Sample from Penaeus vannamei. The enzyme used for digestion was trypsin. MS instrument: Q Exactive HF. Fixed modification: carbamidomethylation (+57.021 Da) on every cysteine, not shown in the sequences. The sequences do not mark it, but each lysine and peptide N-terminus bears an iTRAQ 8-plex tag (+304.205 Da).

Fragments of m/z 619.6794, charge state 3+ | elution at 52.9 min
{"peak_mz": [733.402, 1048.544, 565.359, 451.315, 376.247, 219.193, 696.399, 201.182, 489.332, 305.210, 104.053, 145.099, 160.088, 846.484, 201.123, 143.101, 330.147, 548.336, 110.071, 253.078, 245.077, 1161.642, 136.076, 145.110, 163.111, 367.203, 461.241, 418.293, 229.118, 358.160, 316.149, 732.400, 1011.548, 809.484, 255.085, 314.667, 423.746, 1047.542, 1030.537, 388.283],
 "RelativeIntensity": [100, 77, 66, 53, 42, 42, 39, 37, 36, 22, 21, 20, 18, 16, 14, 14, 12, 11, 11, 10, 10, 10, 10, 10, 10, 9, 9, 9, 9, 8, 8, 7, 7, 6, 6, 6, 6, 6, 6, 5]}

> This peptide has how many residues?
Residues: 11.

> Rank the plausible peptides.
AIEDISDLMNK
P(correct): 99%

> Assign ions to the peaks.
733.402 (b(4)), 1048.544 (b(7)), 565.359 (y(2)), 451.315 (y(1)), 376.247 (b(1)), 696.399 (y(3)), 489.332 (b(2)), 305.210 (intact tag), 104.053 (immonium M), 846.484 (b(5)), 201.123 (IS internal), 548.336 (y(2)-NH3), 245.077 (ED internal), 229.118 (DI internal), 358.160 (IED internal), 316.149 (DIS internal), 1011.548 (y(6)), 809.484 (y(4)), 1030.537 (b(7)-H2O)

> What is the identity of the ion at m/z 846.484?
The ion observed at m/z 846.484 is b(5). It represents the first 5 residues (AIEDI), charge 1+.

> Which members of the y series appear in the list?
y1, y2, y3, y4 and y6.

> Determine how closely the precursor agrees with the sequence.
m/z (calc) = 619.6798; error = -0.6 ppm.

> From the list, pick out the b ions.
b1, b2, b4, b5 and b7.